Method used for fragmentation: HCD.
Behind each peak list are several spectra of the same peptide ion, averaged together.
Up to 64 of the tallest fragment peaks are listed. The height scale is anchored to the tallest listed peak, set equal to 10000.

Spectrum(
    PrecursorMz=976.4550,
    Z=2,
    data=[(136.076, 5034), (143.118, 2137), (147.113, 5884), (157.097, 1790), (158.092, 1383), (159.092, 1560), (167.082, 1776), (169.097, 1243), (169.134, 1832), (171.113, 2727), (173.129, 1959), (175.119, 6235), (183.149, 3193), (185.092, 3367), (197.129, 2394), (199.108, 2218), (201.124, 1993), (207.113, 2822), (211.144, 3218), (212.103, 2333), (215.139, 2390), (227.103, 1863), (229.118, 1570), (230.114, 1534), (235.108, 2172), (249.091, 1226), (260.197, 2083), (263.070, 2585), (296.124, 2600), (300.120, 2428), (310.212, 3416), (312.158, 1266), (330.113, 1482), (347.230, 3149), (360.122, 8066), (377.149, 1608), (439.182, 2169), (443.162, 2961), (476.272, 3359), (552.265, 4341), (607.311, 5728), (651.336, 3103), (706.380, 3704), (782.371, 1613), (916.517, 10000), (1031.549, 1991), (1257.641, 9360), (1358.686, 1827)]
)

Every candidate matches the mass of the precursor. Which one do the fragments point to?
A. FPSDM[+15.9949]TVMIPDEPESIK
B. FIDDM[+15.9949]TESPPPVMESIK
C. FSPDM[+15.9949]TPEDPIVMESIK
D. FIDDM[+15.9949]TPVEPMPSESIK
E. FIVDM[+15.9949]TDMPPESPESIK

C; FSPDM[+15.9949]TPEDPIVMESIK. Series b and y, matched ions: 6 for A, 6 for B, 11 for C, 5 for D and 4 for E.

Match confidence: 0.99
Assigned peaks:
147.113 y1
260.197 y2
347.230 y3
476.272 y4
607.311 y5
706.380 y6
916.517 y8
1031.549 y9
1257.641 y11
1358.686 y12
235.108 b2
207.113 a2
300.120 SPD internal
310.212 PIV internal
360.122 PDM[+15.9949] internal
439.182 PEDP internal
552.265 PEDPI internal
651.336 PEDPIV internal